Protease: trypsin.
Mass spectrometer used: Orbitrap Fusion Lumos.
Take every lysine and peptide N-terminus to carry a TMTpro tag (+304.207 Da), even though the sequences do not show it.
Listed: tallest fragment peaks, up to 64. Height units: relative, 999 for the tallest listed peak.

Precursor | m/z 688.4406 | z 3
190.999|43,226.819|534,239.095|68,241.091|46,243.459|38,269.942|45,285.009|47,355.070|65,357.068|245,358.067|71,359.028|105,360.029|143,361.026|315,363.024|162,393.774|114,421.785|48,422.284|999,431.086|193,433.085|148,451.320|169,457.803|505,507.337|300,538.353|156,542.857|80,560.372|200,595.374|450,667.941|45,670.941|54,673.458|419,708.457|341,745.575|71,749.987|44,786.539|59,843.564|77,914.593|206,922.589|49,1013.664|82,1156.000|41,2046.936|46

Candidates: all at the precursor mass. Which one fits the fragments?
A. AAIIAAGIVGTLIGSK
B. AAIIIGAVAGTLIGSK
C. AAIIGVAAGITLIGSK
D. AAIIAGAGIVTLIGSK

B (AAIIIGAVAGTLIGSK). Matched b and y ions stand at 7 for A, 11 for B, 7 for C and 7 for D.

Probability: 99%
Interpreted peaks: 451.32 -> y1 +K, 538.35 -> y2 +S, 595.37 -> y3 +G, 708.46 -> y4 +I, 922.59 -> y6 +TL, 560.37 -> b3 +AAI, 673.46 -> b4 +I, 786.54 -> b5 +I, 843.56 -> b6 +G, 914.59 -> b7 +A, 1013.66 -> b8 +V